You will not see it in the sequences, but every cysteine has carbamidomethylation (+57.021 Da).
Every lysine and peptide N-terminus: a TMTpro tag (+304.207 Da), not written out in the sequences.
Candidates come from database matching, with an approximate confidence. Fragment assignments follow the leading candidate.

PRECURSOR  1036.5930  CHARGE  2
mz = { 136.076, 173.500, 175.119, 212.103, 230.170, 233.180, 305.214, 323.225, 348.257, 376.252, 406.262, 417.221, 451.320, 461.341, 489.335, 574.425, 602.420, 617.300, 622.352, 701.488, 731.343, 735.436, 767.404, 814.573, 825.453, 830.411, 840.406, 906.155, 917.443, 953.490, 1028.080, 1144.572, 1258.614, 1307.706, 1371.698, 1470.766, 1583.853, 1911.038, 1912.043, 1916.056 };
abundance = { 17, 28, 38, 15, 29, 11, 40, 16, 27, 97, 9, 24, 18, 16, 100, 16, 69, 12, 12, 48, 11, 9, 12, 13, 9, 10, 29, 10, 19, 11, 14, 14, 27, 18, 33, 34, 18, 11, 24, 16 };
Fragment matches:
ion	m/z
y1	175.119
y3	417.221
y5	617.300
y6	731.343
y7	830.411
y8	917.443
y10	1144.572
y11	1258.614
y12	1371.698
y13	1470.766
y14	1583.853
b1	376.252
b2	489.335
b3	602.420
b4	701.488
b5	814.573
a1	348.257
a2	461.341
a3	574.425
parent-NH3(2+)	1028.080
whole tag	305.214
Likeliest peptide: ALIVLNNLSVNAENQR [very high, 99%]
Mass error: +0.2 ppm; Matched intensity: 69%; Protein match: Armadillo repeat-containing X-linked protein 3 (Armcx3, Q5XID7); Organism: Rattus norvegicus

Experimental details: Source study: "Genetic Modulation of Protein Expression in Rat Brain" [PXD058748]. Material from Rattus norvegicus was analysed. The sample: material: whole brain. Peptides were generated by digestion with trypsin. The measurements used Orbitrap Fusion as the mass spectrometer and HCD for fragmentation.